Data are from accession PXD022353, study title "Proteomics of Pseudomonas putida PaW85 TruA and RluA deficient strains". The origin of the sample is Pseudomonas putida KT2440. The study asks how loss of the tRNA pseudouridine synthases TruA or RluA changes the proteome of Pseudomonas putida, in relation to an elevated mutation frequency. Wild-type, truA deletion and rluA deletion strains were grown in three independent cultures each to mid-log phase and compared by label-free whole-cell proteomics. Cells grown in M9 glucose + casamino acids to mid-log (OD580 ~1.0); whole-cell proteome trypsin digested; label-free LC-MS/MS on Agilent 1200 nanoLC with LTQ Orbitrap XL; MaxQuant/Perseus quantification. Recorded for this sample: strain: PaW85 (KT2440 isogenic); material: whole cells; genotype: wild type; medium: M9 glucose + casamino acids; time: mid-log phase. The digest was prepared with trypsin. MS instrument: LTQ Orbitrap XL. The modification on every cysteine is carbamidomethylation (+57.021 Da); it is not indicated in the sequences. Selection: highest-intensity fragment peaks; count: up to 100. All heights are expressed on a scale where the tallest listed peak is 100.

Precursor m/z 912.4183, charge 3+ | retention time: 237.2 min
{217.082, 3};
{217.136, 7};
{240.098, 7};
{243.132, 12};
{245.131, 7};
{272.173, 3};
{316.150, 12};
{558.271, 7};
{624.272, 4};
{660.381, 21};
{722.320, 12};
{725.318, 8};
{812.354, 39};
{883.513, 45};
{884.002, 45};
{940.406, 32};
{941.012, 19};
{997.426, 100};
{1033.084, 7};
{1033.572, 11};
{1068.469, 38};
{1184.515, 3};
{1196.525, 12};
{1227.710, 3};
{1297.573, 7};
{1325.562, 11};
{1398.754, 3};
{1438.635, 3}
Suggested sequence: LMYEANPMSFIIEQAGGASTNGYDR
ID confidence: very strong
Next best: none close
Error: -1.3 ppm
Explained intensity: 61%
Bonds covered: 12 of 24
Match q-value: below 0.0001
Taxon: Pseudomonas putida
Observed mass: 2734.233 Da
Interpreted peaks: {"997.426": "y10+", "812.354": "y7+", "1068.469": "y11+", "940.406": "y9+", "1196.525": "y12+", "243.132": "internal IE", "722.320": "b6+", "1325.562": "y13+", "725.318": "y6+", "217.136": "a2+", "1297.573": "b11+", "245.131": "b2+", "624.272": "y5+", "1184.515": "b10+", "1438.635": "y14+"}